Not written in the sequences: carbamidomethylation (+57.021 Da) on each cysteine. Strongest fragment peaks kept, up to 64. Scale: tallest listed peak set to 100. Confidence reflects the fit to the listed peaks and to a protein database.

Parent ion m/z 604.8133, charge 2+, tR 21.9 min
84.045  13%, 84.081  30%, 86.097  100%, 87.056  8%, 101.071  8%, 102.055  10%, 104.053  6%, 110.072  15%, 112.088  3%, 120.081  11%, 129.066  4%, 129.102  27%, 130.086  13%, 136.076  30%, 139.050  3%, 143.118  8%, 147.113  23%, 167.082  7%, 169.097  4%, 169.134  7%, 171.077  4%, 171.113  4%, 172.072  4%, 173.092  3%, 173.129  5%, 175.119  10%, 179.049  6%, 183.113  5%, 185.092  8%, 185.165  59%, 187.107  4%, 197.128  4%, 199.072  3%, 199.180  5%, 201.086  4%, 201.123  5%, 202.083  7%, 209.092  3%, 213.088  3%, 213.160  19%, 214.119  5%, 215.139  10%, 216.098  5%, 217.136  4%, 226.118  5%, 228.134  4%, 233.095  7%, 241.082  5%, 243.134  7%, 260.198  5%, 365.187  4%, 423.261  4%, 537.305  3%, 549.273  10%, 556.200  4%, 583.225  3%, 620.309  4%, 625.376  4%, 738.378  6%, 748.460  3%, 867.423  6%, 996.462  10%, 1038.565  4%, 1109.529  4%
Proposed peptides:
1) VLEESNNYLK (confidence 99%)
Modified residues: none
Mass error: +3.0 ppm
Share of listed intensity explained: 63%
Bonds covered: 8 of 9
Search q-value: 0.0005
From protein: Rab3 GTPase-activating protein non-catalytic subunit, putative (PF3D7_1016200, Q8IJN4)
Protein positions: 19-28
Protein's organism: Plasmodium falciparum
Assigned peaks:
84.045 imm. E-H2O
84.081 imm. K-NH3
86.097 imm. L/I
87.056 imm. N
102.055 imm. E
129.102 y1-H2O+
130.086 y1-NH3+
136.076 imm. Y
147.113 y1+
185.165 a2+
202.083 internal SN
213.160 b2+
215.139 internal LE-CO
243.134 internal LE
260.198 y2+
423.261 y3+
537.305 y4+
738.378 y6+
867.423 y7+
996.462 y8+
1109.529 y9+

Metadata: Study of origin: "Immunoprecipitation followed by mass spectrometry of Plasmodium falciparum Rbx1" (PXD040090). Species of origin: Plasmodium falciparum 3D7. Conditions of this sample: genotype: episomal PfRbx1-myc expression; treatment: Myc-Trap immunoprecipitation; extract: anti-Myc immunoprecipitate eluate. The peptides come from proteins digested with trypsin. Spectra were acquired by HCD fragmentation; the instrument was Q Exactive HF.